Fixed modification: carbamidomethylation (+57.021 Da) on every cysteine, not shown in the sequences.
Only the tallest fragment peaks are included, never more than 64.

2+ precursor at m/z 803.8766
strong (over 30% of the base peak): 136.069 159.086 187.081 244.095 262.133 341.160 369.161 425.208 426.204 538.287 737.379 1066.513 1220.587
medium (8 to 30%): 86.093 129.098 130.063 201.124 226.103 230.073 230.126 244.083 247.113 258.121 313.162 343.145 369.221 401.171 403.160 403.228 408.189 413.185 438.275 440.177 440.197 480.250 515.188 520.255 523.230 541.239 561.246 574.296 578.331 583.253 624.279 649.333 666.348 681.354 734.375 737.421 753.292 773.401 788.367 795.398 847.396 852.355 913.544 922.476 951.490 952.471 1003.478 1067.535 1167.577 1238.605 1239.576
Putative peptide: [Gln->pyro-Glu]-QAWATDDVAQIYDK
Confidence in the match: 99%
Modifications: cyclisation to pyroglutamate on the N-terminus
Monoisotopic mass: 1605.7311 Da
Error: +4.7 ppm
Intensity explained: 38%
Bonds covered: 8 of 13
Observed mass: 1605.739 Da
Residues the ladder does not order: Q1-W3, D7-V8, Y12-K14
Marked peaks: {"341.160": "a3", "369.161": "b3", "401.171": "internal-DDVA", "425.208": "y3", "440.197": "b4", "523.230": "b5-H2O", "538.287": "y4", "541.239": "b5", "649.333": "y5-NH3", "666.348": "y5", "737.379": "y6", "753.292": "b7-H2O", "852.355": "b8-H2O", "951.490": "y8", "1066.513": "y9", "1167.577": "y10", "1220.587": "y11-H2O", "1238.605": "y11"}

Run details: Species of origin: Homo sapiens. The peptides come from proteins digested with trypsin. Measured on TripleTOF 5600.